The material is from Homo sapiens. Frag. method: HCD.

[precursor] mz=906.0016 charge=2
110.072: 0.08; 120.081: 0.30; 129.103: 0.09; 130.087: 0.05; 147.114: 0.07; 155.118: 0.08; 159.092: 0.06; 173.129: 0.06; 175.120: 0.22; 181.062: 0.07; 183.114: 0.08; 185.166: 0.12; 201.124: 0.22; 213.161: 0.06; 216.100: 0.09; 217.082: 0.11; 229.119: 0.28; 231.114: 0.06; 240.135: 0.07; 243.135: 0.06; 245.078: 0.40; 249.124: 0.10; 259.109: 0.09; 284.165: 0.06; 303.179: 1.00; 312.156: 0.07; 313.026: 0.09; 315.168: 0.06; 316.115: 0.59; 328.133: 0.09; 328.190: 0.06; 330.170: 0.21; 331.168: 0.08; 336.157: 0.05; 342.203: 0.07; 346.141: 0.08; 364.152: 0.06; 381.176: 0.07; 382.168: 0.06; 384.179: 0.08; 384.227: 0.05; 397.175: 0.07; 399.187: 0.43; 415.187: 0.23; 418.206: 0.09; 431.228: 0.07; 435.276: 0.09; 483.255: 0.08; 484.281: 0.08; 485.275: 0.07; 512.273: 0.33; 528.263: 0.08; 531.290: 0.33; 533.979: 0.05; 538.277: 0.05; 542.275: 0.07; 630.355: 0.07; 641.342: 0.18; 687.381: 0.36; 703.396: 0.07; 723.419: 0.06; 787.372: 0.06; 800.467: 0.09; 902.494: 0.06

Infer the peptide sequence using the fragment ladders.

Precursor record: m/z 906.0016 | charge 2+ | neutral mass 1809.989 Da.

Reading from the C-terminal end, the y series starts at water plus a proton (19.018):
y1 175.120: +156.102 = R
y2 303.179: +128.059 = Q
y3 418.206: +115.027 = D
y4 531.290: +113.084 = L/I
y5 630.355: +99.065 = V
y6 687.381: +57.026 = G
y7 800.467: +113.086 = L/I
Final y -> MH+: 1010.53 = an unread stretch

b fragments, read from the N-terminus, starting with one proton (1.007):
b2 245.078: +244.071 = a gap that could be D + E, or M(+15.99) + P
b3 316.115: +71.037 = A
b4 415.187: +99.072 = V
b5 528.263: +113.076 = L/I

Joining the ladders at b 528.263 and y 800.467: 483.27 = an unread stretch

The steps fix {244.071}AVL{483.27}LGVLDQR, where a mass stands for residues that they leave open. L is written for L/I.

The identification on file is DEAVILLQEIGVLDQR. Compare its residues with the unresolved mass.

244.071 Da is DE, whose residues add up to 244.070.
483.27 Da is LLQE, whose residues add up to 483.269.
Whole peptide: calculated 1809.984 Da, measured 1809.989.

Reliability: 99%
Fragment annotation: 175.120 y1, 185.166 int. VI-CO, 201.124 int. LD-CO, 213.161 int. VI, 217.082 a2, 229.119 int. LD, 243.135 int. EI, 245.078 b2, 303.179 y2, 316.115 b3, 328.190 int. VLD, 397.175 b4-H2O, 415.187 b4, 418.206 y3, 484.281 int. LLQE, 528.263 b5, 531.290 y4, 630.355 y5, 687.381 y6, 800.467 y7